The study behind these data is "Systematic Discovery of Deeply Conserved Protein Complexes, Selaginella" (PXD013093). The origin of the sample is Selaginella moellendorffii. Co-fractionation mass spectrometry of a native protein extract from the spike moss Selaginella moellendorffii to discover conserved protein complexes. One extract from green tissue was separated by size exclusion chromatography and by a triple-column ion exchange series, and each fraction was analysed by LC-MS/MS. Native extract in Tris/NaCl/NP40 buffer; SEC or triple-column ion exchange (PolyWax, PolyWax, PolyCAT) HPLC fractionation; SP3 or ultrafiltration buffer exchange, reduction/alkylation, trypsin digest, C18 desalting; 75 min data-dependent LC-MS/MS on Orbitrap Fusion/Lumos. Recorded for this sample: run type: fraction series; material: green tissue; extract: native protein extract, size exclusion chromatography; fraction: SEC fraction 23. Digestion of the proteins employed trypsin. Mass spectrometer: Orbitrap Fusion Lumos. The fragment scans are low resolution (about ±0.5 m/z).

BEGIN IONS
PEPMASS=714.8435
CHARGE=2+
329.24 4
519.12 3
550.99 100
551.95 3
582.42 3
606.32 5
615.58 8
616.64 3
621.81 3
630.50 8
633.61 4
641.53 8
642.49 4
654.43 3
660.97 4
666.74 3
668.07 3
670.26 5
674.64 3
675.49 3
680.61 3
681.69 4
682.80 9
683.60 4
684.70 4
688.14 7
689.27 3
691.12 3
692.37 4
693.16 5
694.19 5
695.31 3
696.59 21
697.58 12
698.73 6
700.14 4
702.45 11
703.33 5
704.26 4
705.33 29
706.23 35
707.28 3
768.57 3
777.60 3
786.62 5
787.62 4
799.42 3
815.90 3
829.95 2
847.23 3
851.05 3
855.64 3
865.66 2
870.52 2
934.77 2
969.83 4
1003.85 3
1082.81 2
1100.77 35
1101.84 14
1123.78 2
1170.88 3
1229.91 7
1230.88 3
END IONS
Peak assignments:
550.99,y10^2
615.58,y11^2
630.50,y6
706.23,precursor-H2O^2
777.60,y7
799.42,b7
969.83,b9
1003.85,y9
1100.77,y10
1101.84,y10 13C
1229.91,y11
1230.88,y11 13C
Best candidate: AQEPPEM(ox)GLLDGR
P(correct): 99%
Not ruled out: none found
Modifications: oxidation on M7 | Molecular formula: C59H97N17O22S | Monoisotopic mass: 1427.6715 Da | Error: +0.7 ppm | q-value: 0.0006 | Protein match: Thylakoid lumenal 17.9 kDa protein, chloroplastic (SELMODRAFT_405808, D8QZS1) | Position in protein: 31-43 | Observed mass: 1427.672 Da